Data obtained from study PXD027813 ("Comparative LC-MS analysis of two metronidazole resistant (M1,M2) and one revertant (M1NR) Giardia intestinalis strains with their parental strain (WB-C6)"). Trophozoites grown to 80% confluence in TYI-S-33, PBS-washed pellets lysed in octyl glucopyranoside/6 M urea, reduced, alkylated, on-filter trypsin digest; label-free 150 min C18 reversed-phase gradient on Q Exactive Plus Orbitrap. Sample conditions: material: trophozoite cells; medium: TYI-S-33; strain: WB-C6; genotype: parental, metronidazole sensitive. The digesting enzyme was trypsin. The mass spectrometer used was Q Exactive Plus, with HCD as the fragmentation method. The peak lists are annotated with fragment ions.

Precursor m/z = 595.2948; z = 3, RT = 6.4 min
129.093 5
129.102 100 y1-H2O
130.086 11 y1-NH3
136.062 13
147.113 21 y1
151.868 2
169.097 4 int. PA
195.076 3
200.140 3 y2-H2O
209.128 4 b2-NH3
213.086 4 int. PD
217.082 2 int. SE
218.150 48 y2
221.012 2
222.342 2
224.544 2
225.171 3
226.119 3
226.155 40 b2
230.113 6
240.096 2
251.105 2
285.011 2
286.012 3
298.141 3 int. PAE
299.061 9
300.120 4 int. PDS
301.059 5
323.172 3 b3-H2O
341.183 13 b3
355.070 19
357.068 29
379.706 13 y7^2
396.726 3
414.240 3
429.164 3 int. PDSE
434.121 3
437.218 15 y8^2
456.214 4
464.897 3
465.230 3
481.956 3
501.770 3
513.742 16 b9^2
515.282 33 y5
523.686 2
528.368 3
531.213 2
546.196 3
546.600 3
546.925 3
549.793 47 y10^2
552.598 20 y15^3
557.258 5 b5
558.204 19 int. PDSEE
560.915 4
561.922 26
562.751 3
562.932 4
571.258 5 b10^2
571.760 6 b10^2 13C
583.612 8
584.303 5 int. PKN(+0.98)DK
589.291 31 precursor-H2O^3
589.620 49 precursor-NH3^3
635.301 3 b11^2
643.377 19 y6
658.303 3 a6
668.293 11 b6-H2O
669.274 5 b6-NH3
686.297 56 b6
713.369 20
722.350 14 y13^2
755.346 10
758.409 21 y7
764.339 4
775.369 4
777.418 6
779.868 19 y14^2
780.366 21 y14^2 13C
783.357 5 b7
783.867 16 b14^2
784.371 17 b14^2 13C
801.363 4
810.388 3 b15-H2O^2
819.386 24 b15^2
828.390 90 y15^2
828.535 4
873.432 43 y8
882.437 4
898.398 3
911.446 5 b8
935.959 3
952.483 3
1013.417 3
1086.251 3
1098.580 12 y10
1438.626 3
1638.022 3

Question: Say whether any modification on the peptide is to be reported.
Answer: Yes, list deamidation on N9.

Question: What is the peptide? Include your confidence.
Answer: KPDSEEPKN(+0.98)DKPAEAK [99%]